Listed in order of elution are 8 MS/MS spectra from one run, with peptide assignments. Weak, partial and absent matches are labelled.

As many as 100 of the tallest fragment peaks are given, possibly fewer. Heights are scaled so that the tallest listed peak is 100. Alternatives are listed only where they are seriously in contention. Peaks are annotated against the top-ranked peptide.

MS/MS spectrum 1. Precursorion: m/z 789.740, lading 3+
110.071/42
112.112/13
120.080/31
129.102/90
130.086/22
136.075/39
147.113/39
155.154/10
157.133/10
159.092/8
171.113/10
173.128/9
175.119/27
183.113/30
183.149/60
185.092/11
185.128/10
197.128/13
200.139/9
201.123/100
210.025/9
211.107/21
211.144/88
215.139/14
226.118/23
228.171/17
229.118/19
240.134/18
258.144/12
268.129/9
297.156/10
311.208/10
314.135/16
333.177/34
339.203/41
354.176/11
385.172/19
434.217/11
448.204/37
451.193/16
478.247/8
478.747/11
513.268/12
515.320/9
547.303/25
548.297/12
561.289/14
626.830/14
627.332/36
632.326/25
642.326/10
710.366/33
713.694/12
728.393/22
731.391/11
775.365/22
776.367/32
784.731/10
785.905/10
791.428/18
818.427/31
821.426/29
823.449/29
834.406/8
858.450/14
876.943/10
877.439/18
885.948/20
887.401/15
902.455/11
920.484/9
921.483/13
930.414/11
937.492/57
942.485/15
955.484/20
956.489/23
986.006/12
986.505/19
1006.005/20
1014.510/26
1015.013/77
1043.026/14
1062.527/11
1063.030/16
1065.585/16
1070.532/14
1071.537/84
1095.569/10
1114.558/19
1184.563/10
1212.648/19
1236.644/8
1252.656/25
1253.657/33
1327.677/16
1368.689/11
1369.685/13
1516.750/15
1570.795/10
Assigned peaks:
- y1-18, 129.102
- immonium H, 110.071
- y1, 147.113
- y4, 448.204
- y3, 333.177
- y12 13C, 1253.657
- immonium F, 120.080
- y8, 818.427
- y12, 1252.656
- y6, 632.326
- y9 13C, 956.489
- y1-17, 130.086
- y9, 955.484
- internal PTDA, 385.172
- internal PTD, 314.135
- y12^2+, 626.830
- y5, 561.289
- internal PTDAK, 513.268
- y2-18, 258.144
- y7, 731.391
- y9^2+, 478.247
Interpretation: IVQPTDAKFDPSIHSVALN[Deamidated]GEK, fairly high
Modifications: deamidation on N19

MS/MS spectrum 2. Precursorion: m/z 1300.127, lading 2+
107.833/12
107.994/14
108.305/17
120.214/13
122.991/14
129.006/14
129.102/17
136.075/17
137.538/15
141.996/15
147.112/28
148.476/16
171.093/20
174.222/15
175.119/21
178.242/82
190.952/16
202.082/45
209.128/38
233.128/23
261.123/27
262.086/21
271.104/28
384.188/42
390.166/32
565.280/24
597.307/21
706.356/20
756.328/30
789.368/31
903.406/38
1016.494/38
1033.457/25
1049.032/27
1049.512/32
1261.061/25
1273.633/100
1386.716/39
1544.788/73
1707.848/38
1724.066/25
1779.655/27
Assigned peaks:
- y11, 1273.633
- y14, 1544.788
- b2, 202.082
- b4-18, 384.188
- y12, 1386.716
- y15, 1707.848
- y8, 1016.494
- y7, 903.406
- internal PYE, 390.166
- y6, 789.368
- b3-18, 271.104
- internal PY, 261.123
- y4, 565.280
- internal PY-28, 233.128
- y1, 175.119
- immonium Y, 136.075
Interpretation: NSSLTPYEYGTIGSLLNSHLM[Dioxidation]NR, low

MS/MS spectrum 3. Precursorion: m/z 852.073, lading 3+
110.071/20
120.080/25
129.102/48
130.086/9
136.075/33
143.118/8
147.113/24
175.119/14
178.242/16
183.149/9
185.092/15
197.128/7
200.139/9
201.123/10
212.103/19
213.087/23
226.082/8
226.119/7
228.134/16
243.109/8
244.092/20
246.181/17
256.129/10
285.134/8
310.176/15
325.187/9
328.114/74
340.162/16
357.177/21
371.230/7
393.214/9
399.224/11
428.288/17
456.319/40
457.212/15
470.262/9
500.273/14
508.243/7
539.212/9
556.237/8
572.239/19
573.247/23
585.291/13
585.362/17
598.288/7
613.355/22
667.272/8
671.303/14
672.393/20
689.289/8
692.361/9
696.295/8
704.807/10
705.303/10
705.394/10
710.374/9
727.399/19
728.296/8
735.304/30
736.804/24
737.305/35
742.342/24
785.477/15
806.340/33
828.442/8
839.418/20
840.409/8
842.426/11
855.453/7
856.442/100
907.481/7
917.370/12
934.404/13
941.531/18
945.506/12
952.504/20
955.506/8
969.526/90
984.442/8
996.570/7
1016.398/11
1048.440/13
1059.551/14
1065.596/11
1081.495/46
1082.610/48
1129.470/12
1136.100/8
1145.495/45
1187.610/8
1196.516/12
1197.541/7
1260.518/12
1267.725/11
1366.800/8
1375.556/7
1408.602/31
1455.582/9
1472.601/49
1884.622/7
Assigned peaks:
- b7, 856.442
- b8, 969.526
- internal PDD, 328.114
- y12, 1472.601
- y1-18, 129.102
- b9, 1082.610
- y9-64, 1081.495
- y9, 1145.495
- y12^2+ 13C, 737.305
- immonium Y, 136.075
- y6, 806.340
- y12-64, 1408.602
- y5, 735.304
- y6-64, 742.342
- y12^2+, 736.804
- y1, 147.113
- y9^2+, 573.247
- internal PD, 213.087
- b5, 613.355
- internal LNE, 357.177
- internal NE, 244.092
- b7-17, 839.418
- b8-17, 952.504
- y4, 572.239
- internal PN, 212.103
- b6, 727.399
- a8, 941.531
- a5, 585.362
- internal LN, 228.134
- internal PNQ, 340.162
- y3, 457.212
- y2, 310.176
- b3-18^2+, 185.092
- b4, 500.273
- y5-64, 671.303
- y8, 1048.440
- y7, 934.404
- y7-17, 917.370
- y10-64, 1196.516
- y10, 1260.518
- y12-64^2+ 13C, 705.303
- y12-64^2+, 704.807
- internal PDDPN, 539.212
- internal LN-28, 200.139
- y12-17, 1455.582
- internal LLNE, 470.262
- b6-17, 710.374
- y1-17, 130.086
- y3-64, 393.214
- internal NE-18, 226.082
- y8-64, 984.442
- internal PDDPNQ, 667.272
- y12-17^2+, 728.296
- internal PNQAYD, 689.289
- internal NQ, 243.109
- a7, 828.442
- y4-64, 508.243
- y11, 1375.556
Interpretation: KE[Methyl]DLLNEIIPDDPNQAYDM[Oxidation]YK, medium; alternatively KED[Methyl]LLNEIIPDDPNQAYDM[Oxidation]YK, very low
The fragments leave the site open.

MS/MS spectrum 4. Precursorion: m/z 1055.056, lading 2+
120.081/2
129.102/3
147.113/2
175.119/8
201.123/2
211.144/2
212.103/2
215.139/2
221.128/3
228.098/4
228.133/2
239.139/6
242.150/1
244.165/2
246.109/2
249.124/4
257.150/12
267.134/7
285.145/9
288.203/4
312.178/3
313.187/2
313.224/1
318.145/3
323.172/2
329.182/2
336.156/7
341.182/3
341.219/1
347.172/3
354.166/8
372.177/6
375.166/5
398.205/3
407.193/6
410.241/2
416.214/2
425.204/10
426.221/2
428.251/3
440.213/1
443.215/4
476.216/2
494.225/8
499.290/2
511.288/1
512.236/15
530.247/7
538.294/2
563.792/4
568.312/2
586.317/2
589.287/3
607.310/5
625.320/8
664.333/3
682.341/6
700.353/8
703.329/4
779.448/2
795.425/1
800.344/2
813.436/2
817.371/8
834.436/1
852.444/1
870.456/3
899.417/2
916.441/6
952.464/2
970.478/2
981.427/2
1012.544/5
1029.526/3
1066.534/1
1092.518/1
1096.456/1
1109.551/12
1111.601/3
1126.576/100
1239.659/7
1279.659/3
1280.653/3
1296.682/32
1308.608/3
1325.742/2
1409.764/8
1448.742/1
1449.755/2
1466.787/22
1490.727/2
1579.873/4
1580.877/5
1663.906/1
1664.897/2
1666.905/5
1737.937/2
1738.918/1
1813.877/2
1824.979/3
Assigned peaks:
- y9, 1126.576
- y11, 1296.682
- y13, 1466.787
- b5-18, 512.236
- y9-17, 1109.551
- a2, 257.150
- b4-18, 425.204
- b2, 285.145
- b7, 700.353
- y6, 817.371
- b6-18, 625.320
- y12, 1409.764
- y1, 175.119
- b3-18, 354.166
- y10, 1239.659
- b5, 530.247
- b2-18, 267.134
- y7, 916.441
- b3, 372.177
- b7-18, 682.341
- y15, 1666.905
- y14 13C, 1580.877
- b4, 443.215
- y5, 703.329
- y9^2+, 563.792
- internal SAS-18, 228.098
- y14, 1579.873
- b9, 870.456
- y4, 589.287
- y11-17 13C, 1280.653
- y11-17, 1279.659
- y8, 1029.526
- y2, 312.178
- y17, 1824.979
- y13-17, 1449.755
- internal SAS, 246.109
- internal IS, 201.123
- b8, 813.436
- internal GLG, 228.133
- internal IP, 211.144
- y3, 426.221
- internal ASLG, 329.182
- y7-17, 899.417
- y6-17, 800.344
- y16, 1737.937
- internal LGLG, 341.219
- b8-18, 795.425
- b9-18, 852.444
Interpretation: [Acetyl]-EISASLGLGIPIVNNYNHR, fairly high
Modifications: acetylation on the N-terminus

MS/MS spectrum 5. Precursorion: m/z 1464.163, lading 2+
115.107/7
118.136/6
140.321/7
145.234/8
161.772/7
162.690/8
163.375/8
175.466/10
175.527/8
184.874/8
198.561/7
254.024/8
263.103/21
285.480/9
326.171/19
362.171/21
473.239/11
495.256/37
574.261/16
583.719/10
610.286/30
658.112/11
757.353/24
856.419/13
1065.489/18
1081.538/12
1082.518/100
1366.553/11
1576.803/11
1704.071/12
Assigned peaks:
- y9, 1082.518
- y4, 495.256
- y5, 610.286
- y6, 757.353
- b3, 362.171
- b2, 263.103
- internal PEV, 326.171
- y9-17, 1065.489
- internal PSQFN, 574.261
- y7, 856.419
- internal PEVF, 473.239
Interpretation: DFVEM[Oxidation]PSQFNESFASIPEVFN[Deamidated]NYAK, medium

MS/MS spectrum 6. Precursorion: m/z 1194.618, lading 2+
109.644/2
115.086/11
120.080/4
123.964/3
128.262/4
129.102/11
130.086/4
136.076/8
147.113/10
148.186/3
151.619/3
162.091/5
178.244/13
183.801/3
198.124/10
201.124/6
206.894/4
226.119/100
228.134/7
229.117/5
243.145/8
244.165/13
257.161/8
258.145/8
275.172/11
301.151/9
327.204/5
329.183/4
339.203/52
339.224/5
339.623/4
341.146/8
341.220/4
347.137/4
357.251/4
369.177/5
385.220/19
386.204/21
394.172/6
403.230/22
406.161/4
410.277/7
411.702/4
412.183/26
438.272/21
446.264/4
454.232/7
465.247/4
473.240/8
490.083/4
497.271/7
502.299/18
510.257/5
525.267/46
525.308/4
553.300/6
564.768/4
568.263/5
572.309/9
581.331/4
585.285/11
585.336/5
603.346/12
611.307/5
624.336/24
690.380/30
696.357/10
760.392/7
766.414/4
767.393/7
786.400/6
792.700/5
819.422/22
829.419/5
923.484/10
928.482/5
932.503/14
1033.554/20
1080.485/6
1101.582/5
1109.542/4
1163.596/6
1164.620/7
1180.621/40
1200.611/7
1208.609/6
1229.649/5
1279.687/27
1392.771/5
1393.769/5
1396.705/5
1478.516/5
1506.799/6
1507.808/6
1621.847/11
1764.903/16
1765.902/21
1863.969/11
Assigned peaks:
- internal PQ, 226.119
- internal PQL, 339.203
- b5, 525.267
- y10, 1180.621
- y6, 690.380
- y11, 1279.687
- b4, 412.183
- b6, 624.336
- y3, 403.230
- y7, 819.422
- internal PQLV, 438.272
- y3-17, 386.204
- y15 13C, 1765.902
- y9, 1033.554
- y3-18, 385.220
- y4, 502.299
- y15, 1764.903
- y8, 932.503
- y5, 603.346
- y1-18, 129.102
- y14, 1621.847
- y2, 275.172
- y16, 1863.969
- y1, 147.113
- internal PQ-28, 198.124
- internal PQLVE[Methyl]D, 696.357
- y16-18^2+, 923.484
- y2-18, 257.161
- y2-17, 258.145
- internal DPQ, 341.146
- b7, 767.393
- a5, 497.271
- internal NL, 228.134
- internal DPQL, 454.232
- internal TV, 201.124
- b4-18, 394.172
- b11, 1208.609
- y10-17, 1163.596
- y5-18, 585.336
- internal NLV, 327.204
- y12 13C, 1393.769
- y12, 1392.771
- y19^2+, 1101.582
- b10, 1109.542
- y1-17, 130.086
- internal QLV, 341.220
- immonium F, 120.080
- internal PQLVE[Methyl], 581.331
- internal TVQ, 329.183
Interpretation: ADPQLVE[Methyl]DNLVFTLESTVQQK, fairly high
Modifications: methylation on E7

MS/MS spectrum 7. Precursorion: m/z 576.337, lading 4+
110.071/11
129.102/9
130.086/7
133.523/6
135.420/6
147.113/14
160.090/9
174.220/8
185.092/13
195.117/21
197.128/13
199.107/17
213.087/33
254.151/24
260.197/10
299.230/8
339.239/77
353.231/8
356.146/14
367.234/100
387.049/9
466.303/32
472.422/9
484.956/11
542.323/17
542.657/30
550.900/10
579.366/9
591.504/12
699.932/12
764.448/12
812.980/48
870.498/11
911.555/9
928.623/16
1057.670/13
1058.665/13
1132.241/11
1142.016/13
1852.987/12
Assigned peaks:
- b4, 367.234
- a4, 339.239
- y14^2+, 812.980
- internal PD, 213.087
- b5, 466.303
- y14^3+ 13C, 542.657
- b3, 254.151
- y14^3+, 542.323
- y8, 928.623
- y1, 147.113
- internal PEE, 356.146
- b2, 197.128
- y9 13C, 1058.665
- internal PD-28, 185.092
- y9, 1057.670
- y12^2+, 699.932
- y13^2+, 764.448
- y15^2+, 870.498
- y2, 260.197
- y1-18, 129.102
- y9^3+, 353.231
- y1-17, 130.086
Interpretation: [Delta:H(2)C(2)]-LGGIVPDPEEIVEALKDKLIK, fairly high
Modifications: an acetaldehyde adduct on the N-terminus

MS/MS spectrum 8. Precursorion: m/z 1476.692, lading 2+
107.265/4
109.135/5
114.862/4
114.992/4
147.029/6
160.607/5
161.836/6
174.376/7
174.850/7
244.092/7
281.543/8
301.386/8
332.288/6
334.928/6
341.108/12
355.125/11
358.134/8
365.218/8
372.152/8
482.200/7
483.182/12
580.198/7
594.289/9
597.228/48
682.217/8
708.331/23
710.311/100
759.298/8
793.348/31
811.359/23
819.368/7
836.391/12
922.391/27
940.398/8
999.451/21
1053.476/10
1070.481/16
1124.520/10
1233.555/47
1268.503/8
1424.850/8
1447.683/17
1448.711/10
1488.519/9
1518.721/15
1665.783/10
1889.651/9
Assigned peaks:
- b6, 710.311
- b5, 597.228
- y10, 1233.555
- b7-18, 793.348
- b8-18, 922.391
- y6, 708.331
- b7, 811.359
- y8, 999.451
- y12, 1447.683
- y9, 1070.481
- y13, 1518.721
- y7, 836.391
- b4, 483.182
- b3, 355.125
- b10, 1124.520
- y14, 1665.783
- b9, 1053.476
- y5, 594.289
- internal DQN, 358.134
- internal QDQ, 372.152
- y3, 365.218
- b8, 940.398
- b5-17, 580.198
- y7-17, 819.368
- internal QD, 244.092
Interpretation: [Glu->pyro-Glu]-EQDQNLTEIAYFATIYAYQNNDFAK, medium

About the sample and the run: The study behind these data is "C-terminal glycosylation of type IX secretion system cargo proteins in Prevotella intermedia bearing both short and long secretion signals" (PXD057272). Origin (species): Prevotella intermedia ATCC 25611 = DSM 20706. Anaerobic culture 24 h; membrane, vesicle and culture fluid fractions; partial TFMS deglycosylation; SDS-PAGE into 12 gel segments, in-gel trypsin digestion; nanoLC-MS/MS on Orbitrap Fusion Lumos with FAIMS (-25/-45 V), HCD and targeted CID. Sample details: strain: ATCC 25611; medium: brain-heart infusion and tryptic soy broth with hemin, vitamin K and cysteine; time: 24 h growth. Digest: trypsin. Spectra from Orbitrap Fusion Lumos.